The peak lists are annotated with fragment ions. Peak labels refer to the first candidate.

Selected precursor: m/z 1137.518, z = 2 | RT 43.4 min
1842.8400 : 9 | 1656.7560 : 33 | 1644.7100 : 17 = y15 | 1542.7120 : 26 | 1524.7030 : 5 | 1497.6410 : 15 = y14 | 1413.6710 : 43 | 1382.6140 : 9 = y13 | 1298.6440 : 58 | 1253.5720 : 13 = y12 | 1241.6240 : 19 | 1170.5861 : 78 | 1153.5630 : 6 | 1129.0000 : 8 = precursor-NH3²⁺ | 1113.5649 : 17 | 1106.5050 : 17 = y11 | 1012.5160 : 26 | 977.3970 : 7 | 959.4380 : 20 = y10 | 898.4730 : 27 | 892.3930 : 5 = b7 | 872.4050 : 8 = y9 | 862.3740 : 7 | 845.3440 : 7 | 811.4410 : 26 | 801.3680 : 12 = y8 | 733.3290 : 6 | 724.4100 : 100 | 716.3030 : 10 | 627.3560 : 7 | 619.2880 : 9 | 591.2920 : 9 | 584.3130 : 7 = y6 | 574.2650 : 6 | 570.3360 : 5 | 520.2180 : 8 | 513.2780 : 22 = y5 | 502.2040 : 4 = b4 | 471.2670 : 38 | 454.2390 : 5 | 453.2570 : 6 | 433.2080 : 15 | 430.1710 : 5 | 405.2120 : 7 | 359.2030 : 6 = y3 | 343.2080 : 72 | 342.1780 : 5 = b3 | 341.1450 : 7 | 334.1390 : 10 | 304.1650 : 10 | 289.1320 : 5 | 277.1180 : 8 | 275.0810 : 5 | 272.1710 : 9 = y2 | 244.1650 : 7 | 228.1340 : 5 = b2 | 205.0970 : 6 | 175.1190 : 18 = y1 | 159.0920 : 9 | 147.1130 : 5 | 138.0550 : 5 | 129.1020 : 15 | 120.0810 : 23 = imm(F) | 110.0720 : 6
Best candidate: INNC[+57.0215]KFDEFFSAGC[+57.0215]APGSPR
Assignment confidence: fairly confident, 90%
Other contenders: nothing close
Elemental formula: C98H144N28O31S2
Backbone bonds with an ion: 16 of 19
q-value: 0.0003
Neutral mass: 2273.021 Da
Residues whose order the peaks leave open: I1-N2, G13-C14, P16-G17

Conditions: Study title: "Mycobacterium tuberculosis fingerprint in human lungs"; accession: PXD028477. Organisms in this study: Homo sapiens and Mycobacterium tuberculosis H37Rv. Experimental condition: material: exhaled breath condensate; extract: total protein, trypsin digest. For digestion, trypsin was used. MS/MS acquired on Q Exactive HF-X.